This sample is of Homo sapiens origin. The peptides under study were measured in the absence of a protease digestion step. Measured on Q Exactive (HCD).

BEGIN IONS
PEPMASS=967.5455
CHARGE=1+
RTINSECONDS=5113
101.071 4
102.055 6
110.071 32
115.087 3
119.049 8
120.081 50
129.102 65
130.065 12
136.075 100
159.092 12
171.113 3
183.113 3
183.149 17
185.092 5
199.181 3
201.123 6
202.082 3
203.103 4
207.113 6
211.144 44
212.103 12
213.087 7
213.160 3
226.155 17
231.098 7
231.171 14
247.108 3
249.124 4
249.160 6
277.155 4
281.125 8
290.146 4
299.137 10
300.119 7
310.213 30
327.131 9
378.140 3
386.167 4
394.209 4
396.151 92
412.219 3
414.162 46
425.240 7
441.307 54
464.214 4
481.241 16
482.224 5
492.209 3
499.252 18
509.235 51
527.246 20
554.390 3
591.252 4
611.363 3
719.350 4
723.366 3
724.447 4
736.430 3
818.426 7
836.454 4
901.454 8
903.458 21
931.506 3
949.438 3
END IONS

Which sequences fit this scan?
DPNSIPLVL
Conf.: 0.99

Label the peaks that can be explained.
b4-H2O	396.151
y4	441.307
b5-H2O	509.235
b4	414.162
PLV internal	310.213
b5	527.246
a5	499.252
y2	231.171
a3	299.137
b3	327.131
b2	213.087
a2	185.092
b8	836.454
a4	386.167
PNSI internal	412.219
y2-H2O	213.160
y5	554.390

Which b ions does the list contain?
b2, b3, b4, b5 and b8.

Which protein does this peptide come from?
CCR4-NOT transcription complex subunit 6-like (CNOT6L, Q96LI5), residues 399 to 407.

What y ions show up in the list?
y2, y4 and y5.